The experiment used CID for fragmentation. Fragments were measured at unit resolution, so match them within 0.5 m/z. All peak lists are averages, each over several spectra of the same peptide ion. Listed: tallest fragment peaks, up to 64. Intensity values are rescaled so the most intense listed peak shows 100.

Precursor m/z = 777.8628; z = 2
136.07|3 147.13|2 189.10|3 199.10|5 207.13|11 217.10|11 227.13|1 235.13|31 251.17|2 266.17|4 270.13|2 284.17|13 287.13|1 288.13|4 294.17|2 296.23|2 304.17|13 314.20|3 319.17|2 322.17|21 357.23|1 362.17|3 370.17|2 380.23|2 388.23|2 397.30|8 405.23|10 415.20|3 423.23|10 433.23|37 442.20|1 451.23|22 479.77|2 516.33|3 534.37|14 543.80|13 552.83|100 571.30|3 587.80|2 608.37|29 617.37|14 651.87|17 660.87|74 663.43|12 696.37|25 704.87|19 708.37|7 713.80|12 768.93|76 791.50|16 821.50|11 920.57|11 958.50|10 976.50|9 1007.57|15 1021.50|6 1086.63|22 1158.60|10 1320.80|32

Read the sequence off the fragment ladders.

The precursor has m/z 777.8628 and charge 2+, which gives a neutral mass of 1553.711 Da.

From a start of water plus a proton (19.018), the y ions read from the C-terminal end:
y1 147.13: +128.11 = K/Q
y2 284.17: +137.04 = H
y3 397.30: +113.13 = L/I
y4 534.37: +137.07 = H
y5 663.43: +129.06 = E
y6 791.50: +128.07 = K/Q
y7 920.57: +129.07 = E
y8 1007.57: +87.00 = S
y(n) 1320.80: +313.23 = residues left unassigned
Difference between MH+ and the last y ion: 233.92 = residues left unassigned

b ions in order from the N-terminus, measured from a proton (1.007):
b(n) 235.13: +234.12 = residues left unassigned
b(n) 322.17: +87.04 = S
b(n) 451.23: +129.06 = E
b(n) 1021.50: +570.27 = residues left unassigned
b(n) 1158.60: +137.10 = H
Final b -> MH+ less water: 378.11 = residues left unassigned

Given the precursor mass, the b ion at 451.23 and the y ion at 1007.57 break bonds that are 96.93 apart: P

So far the sequence reads <gap 234.12>SEPSE(K/Q)EHLH(K/Q), with masses in place of the unread parts. Leu and Ile weigh the same, so both are written L.

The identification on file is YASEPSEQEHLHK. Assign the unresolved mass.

The gap of 234.12 is YA, calculated 234.100.
Its calculated mass is 1553.711 Da, and the precursor gives 1553.711.

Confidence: 99%
Fragment assignments: 147.13: y(1); 207.13: a(2); 217.10: b(2)-H2O; 235.13: b(2); 266.17: y(2)-H2O; 284.17: y(2); 294.17: a(3); 304.17: b(3)-H2O; 322.17: b(3); 397.30: y(3); 423.23: a(4); 433.23: b(4)-H2O; 451.23: b(4); 516.33: y(4)-H2O; 534.37: y(4); 543.80: y(9)-H2O++; 552.83: y(9)++; 608.37: y(10)-H2O++; 617.37: y(10)++ or b(6)-H2O; 651.87: y(11)-H2O++; 660.87: y(11)++; 663.43: y(5); 704.87: b(12)++; 768.93: parent-H2O++; 791.50: y(6); 920.57: y(7); 1007.57: y(8); 1021.50: b(9); 1086.63: y(9)-H2O; 1158.60: b(10); 1320.80: y(11)